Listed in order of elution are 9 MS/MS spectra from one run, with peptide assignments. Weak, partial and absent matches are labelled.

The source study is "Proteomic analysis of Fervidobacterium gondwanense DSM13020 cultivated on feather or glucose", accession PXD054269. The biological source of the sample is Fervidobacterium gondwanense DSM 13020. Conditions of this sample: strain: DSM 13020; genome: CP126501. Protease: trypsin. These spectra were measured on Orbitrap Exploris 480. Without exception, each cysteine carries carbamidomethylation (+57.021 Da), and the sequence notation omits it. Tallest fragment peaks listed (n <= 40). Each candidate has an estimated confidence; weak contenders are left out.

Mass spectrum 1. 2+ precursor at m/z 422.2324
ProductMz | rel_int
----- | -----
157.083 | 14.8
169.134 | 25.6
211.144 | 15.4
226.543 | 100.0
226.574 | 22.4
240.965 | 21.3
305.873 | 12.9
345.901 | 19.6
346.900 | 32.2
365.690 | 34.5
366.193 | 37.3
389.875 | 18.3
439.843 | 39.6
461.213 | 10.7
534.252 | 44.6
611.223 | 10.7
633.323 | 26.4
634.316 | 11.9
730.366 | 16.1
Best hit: IPVN[+0.9840]GQSK
How sure: toss-up
Other contenders: IPVNGQ[+0.9840]SK (long shot)
What each peak is (best match): 211.144 -> b2, 365.690 -> y7 2+, 534.252 -> y5, 633.323 -> y6, 730.366 -> y7

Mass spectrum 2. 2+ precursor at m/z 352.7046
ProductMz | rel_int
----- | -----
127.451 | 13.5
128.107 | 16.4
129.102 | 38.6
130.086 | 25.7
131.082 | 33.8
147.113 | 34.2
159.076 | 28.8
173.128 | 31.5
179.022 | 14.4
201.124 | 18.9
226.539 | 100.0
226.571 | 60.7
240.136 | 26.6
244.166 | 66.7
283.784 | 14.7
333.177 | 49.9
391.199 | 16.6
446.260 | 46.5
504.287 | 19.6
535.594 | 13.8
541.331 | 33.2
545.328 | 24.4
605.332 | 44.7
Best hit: GTVLGEK selected as M+1
How sure: very likely
Other contenders: ASVTTPK selected as M+1 (long shot)
Formula: C30H54N8O11
Monoisotopic mass: 702.3912 Da
Bond coverage: 4 of 6
What each peak is (best match): 129.102 -> y1-H2O, 130.086 -> y1-NH3, 131.082 -> a2, 147.113 -> y1, 159.076 -> b2, 240.136 -> b3-H2O, 333.177 -> y3, 446.260 -> y4, 545.328 -> y5

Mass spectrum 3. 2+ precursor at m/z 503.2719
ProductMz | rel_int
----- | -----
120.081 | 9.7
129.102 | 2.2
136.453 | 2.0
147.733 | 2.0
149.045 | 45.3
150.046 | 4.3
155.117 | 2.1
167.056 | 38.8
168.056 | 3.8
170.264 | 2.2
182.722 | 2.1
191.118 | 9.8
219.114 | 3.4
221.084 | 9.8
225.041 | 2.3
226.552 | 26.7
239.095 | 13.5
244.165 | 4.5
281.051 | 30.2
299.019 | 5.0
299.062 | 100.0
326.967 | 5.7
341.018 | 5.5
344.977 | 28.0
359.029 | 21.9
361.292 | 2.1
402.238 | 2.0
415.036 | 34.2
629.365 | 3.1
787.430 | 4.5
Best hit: AFSAAGVSAPK
How sure: likely
Other contenders: none
What each peak is: 120.081 -> immonium F, 129.102 -> y1-H2O, 191.118 -> a2, 219.114 -> b2, 244.165 -> y2, 402.238 -> y4, 629.365 -> y7, 787.430 -> y9

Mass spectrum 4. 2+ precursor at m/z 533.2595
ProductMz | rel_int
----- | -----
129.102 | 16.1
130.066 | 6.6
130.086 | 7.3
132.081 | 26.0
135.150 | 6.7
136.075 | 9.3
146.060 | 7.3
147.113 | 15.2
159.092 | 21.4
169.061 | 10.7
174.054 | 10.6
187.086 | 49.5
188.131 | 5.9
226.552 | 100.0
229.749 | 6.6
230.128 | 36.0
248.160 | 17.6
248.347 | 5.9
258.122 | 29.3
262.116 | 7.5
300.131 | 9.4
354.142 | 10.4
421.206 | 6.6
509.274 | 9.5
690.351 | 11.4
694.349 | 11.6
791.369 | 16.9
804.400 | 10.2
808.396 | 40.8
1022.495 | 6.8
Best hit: AWNGQAW[+3.9949]TK
How sure: very likely
Other contenders: none
Formula: C48H68N14O14
Monoisotopic mass: 1064.5039 Da
Bond coverage: 5 of 8
What each peak is: 129.102 -> y1-H2O, 130.086 -> y1-NH3, 147.113 -> y1, 159.092 -> immonium W, 230.128 -> a2, 248.160 -> y2, 258.122 -> b2, 262.116 -> internal AW[+3.9949], 300.131 -> internal NGQ, 421.206 -> y3-NH3, 509.274 -> y4, 694.349 -> y6, 791.369 -> y7-NH3, 808.396 -> y7

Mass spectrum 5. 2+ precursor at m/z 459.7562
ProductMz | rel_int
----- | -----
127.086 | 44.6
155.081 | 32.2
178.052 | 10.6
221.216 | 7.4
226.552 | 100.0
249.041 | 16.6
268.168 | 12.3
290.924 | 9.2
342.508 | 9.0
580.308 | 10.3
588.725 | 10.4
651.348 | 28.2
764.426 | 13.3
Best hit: GPLAFATNK
How sure: very likely
Other contenders: none
Formula: C42H67N11O12
Monoisotopic mass: 917.4971 Da
Bond coverage: 3 of 8
What each peak is: 127.086 -> a2, 155.081 -> b2, 268.168 -> b3, 580.308 -> y5, 651.348 -> y6, 764.426 -> y7

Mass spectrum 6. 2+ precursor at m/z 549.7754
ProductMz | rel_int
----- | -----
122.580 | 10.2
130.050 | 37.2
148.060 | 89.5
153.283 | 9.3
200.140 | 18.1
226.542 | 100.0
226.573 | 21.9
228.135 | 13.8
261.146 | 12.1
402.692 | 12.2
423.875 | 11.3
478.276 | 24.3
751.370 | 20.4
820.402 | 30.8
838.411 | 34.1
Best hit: NLIHASDSLE
How sure: near certain
Other contenders: none
Formula: C46H75N13O18
Monoisotopic mass: 1097.5353 Da
Bond coverage: 5 of 9
What each peak is: 130.050 -> y1-H2O, 148.060 -> y1, 200.140 -> a2, 228.135 -> b2, 261.146 -> y2, 478.276 -> b4, 751.370 -> b7, 820.402 -> b8-H2O, 838.411 -> b8

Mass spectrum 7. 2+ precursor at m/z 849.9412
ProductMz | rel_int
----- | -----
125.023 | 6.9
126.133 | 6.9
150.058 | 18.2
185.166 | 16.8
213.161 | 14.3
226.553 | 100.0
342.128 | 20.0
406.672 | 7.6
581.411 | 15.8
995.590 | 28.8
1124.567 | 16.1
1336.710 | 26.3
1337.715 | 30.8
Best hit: VLLVRPETSPEDVGGM
How sure: very likely
Other contenders: none
Formula: C73H123N19O25S
Monoisotopic mass: 1697.8658 Da
Bond coverage: 5 of 15
What each peak is: 150.058 -> y1, 185.166 -> a2, 213.161 -> b2, 342.128 -> internal PED, 581.411 -> b5, 995.590 -> b9, 1336.710 -> b12, 1337.715 -> b12 M+1

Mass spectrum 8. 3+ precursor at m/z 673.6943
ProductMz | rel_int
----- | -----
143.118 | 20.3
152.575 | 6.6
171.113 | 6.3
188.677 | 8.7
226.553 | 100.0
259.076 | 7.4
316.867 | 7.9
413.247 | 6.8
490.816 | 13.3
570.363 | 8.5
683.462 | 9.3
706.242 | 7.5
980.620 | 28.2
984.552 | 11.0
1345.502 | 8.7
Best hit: GIEM[+15.9949]AYEEVPTVLGRPIK selected as M+1
How sure: toss-up
Other contenders: none
What each peak is: 143.118 -> a2, 171.113 -> b2, 490.816 -> y9 2+, 570.363 -> y5, 683.462 -> y6, 980.620 -> y9

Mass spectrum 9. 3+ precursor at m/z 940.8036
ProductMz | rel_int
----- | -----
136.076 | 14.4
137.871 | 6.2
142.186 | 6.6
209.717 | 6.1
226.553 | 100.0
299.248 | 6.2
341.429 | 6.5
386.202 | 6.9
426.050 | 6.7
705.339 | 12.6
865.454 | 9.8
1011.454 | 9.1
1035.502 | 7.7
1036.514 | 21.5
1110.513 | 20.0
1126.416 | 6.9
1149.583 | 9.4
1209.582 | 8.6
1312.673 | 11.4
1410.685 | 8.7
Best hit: AFNESHPDIVVEAVYIGNYN[+0.9840]ALQQK
How sure: long shot
Other contenders: AFNESHPDIVVEAVYIGNYNALQ[+0.9840]QK (long shot); AFNESHPDIVVEAVYIGNYNALQQ[+0.9840]K (long shot); AFNESHPDIVVEAVYIGN[+0.9840]YNALQQK (long shot)
What each peak is (best match): 136.076 -> immonium Y, 386.202 -> y3-NH3, 705.339 -> b13 2+, 865.454 -> y7, 1011.454 -> b9, 1036.514 -> y9, 1110.513 -> b10, 1149.583 -> y10, 1209.582 -> b11, 1312.673 -> y11